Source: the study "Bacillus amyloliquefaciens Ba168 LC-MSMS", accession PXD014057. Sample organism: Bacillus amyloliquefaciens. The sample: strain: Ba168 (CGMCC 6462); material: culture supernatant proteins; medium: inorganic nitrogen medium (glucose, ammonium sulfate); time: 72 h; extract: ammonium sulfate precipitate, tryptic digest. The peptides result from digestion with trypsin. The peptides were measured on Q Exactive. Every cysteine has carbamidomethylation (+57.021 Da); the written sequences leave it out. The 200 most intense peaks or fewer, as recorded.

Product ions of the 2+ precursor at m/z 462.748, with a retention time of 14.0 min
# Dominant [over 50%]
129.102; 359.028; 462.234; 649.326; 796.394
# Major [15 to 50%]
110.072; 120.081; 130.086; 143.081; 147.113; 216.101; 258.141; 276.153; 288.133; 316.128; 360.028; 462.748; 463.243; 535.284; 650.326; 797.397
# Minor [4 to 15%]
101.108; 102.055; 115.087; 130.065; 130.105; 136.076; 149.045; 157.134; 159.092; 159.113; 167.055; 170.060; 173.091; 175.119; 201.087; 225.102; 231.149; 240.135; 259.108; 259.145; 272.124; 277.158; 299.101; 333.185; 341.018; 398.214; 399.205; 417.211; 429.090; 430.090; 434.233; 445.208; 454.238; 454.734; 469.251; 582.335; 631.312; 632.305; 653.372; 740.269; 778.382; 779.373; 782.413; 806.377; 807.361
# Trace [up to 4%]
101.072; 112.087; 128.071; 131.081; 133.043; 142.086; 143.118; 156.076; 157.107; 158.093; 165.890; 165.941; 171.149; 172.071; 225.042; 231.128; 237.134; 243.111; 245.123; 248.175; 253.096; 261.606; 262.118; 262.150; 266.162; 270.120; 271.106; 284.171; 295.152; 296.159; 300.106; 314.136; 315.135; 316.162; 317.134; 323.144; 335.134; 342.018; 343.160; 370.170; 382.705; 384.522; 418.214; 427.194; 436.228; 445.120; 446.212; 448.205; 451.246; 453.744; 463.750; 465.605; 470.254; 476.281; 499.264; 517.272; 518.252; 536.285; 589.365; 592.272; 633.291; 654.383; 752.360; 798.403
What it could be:
1. KFNTTASR (99%)
Mods: none
Chemical formula: C39H65N13O13
Share of listed intensity explained: 33%
Bond coverage: 7 of 7
Measured neutral mass: 923.481 Da
Order not fixed by the main ion series: none
Marked peaks:
- a1+, 101.11
- imm. R-NH3, 112.09
- imm. F, 120.08
- y1-H2O+, 157.11
- y1-NH3+, 158.09
- y1+, 175.12
- y2-NH3+, 245.12
- a2+, 248.18
- y2+, 262.15
- y3-NH3+, 316.16
- y3+, 333.19
- y4-NH3+, 417.21
- y4-NH3+ M+1, 418.21
- y4+, 434.23
- prec-H2O++, 453.74
- prec-NH3++, 454.24
- prec++, 462.75
- y5-H2O+, 517.27
- y5-NH3+, 518.25
- y5+, 535.28
- y5+ M+1, 536.29
- y6-H2O+, 631.31
- y6-NH3+, 632.31
- y6+, 649.33
- y6+ M+1, 650.33
- y7-H2O+, 778.38
- y7-NH3+, 779.37
- y7+, 796.39
- y7+ M+1, 797.40
- y7+ M+2, 798.40